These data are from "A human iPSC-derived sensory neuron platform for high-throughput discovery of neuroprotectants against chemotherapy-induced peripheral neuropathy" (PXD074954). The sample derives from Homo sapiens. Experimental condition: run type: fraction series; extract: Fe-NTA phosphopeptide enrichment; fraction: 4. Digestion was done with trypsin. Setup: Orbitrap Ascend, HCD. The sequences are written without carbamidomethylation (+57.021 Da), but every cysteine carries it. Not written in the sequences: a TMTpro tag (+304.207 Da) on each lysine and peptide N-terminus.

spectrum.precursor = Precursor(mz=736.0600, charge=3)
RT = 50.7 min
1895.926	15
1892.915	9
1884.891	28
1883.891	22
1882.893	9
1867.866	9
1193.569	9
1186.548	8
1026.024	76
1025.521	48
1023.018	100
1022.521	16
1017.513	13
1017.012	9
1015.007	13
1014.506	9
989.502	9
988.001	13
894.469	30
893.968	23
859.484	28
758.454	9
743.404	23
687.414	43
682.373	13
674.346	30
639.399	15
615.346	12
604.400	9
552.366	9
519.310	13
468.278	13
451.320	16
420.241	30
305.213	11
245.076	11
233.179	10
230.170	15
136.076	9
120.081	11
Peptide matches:
  DVYLS[Dehydrated]PRDDGYSTK	likely
Explained peaks:
  136.076 imm. Y
  305.213 cleaved tag
  420.241 b1
  451.320 y1
  519.310 b2
  552.366 y2
  639.399 y3
  674.346 b9++
  682.373 b3
  859.484 y5
  893.968 y13++
  894.469 y13++ M+1